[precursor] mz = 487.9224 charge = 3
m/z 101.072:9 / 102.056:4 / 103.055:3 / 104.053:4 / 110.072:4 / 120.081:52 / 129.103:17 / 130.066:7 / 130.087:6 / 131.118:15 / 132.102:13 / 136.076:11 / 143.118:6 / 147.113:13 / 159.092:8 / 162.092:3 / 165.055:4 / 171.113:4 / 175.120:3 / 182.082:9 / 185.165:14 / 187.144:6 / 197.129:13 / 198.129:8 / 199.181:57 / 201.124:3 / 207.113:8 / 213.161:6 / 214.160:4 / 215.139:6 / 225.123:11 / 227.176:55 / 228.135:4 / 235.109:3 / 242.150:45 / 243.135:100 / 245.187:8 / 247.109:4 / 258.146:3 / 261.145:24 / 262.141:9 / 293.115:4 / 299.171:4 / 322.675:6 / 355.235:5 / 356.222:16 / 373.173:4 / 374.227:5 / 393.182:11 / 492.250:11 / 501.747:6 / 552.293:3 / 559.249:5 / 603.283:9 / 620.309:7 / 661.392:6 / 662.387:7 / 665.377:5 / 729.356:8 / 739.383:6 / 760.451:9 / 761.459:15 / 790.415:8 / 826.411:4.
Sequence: KEDWLGLQVMDK, probability 0.90
Formula: C65H104N16O20S
Intensity explained: 18%
Backbone bonds with an ion: 10 of 11
Source protein: Palmitoyl-protein thioesterase 1 (NEMVEDRAFT_v1g187212, A7S9F2)
Protein's organism: Nematostella vectensis
Identified fragments: 129.103 -> y1-H2O; 147.113 -> y1; 492.250 -> y4; 393.182 -> y3; 101.072 -> immonium Q; 262.141 -> y2; 603.283 -> y5-NH3; 729.356 -> b6; 159.092 -> immonium W; 790.415 -> y7; 620.309 -> y5; 130.087 -> y1-NH3; 559.249 -> b4; 104.053 -> immonium M; 102.056 -> immonium E; 373.173 -> b3; 258.146 -> b2

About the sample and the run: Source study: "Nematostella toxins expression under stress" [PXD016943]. The sample was taken from Nematostella vectensis. Experimental condition: material: whole polyps (3 females pooled); strain: North Carolina population; treatment: control (20 °C, normal conditions). Protease used: trypsin. MS instrument: Q Exactive | fragmentation: HCD.